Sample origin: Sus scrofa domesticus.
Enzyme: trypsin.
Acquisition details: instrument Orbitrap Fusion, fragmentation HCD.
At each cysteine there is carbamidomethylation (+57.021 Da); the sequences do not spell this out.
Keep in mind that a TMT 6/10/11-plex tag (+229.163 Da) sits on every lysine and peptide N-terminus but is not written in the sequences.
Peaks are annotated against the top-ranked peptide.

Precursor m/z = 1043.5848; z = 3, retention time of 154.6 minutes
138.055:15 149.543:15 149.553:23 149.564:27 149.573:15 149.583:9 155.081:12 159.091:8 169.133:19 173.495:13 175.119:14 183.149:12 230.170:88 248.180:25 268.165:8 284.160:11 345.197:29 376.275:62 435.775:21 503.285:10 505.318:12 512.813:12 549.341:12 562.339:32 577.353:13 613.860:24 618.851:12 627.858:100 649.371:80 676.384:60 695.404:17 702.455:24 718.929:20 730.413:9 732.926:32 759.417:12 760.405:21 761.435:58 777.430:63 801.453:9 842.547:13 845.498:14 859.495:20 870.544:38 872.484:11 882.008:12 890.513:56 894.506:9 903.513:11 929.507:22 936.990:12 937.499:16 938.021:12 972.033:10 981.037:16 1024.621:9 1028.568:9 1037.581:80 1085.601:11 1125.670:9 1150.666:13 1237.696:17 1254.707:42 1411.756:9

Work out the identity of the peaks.
y(1) = 376.275 | y(2) = 505.318 | y(3) = 562.339 | y(4) = 649.371 | y(5) = 777.430 | y(6) = 890.513 | y(7) = 1037.581 | y(8) = 1150.666 | y(9) = 1237.696 | y(11) = 1411.756 | y(16)(2+) = 938.021 | b(1) = 345.197 | b(2) = 702.455 | b(4) = 870.544 | b(4)(2+) = 435.775 | b(6) = 1024.621 | b(6)(2+) = 512.813 | b(7) = 1125.670 | b(8) = 1254.707 | b(8)(2+) = 627.858 | b(9)(2+) = 676.384 | b(10)(2+) = 732.926 | b(11)(2+) = 761.435 | b(13)(2+) = 859.495 | y(5)-H2O = 759.417 | y(5)-NH3 = 760.405 | y(16)-NH3(2+) = 929.507 | b(8)-H2O(2+) = 618.851 | b(12)-NH3(2+) = 801.453 | b(14)-NH3(2+) = 894.506 | b(16)-H2O(2+) = 981.037 | a(4) = 842.547 | internal PG = 155.081 | internal PLG = 268.165 | internal PVS = 284.160 | cleaved tag = 230.170

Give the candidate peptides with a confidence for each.
DKPAPGTEPLGPVSSSIFLQSGEK 99%

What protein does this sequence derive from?
Proline rich basic protein 1 (PROB1, A0A8D1AE57), residues 325 to 348 (other genes whose proteins hold it: 6).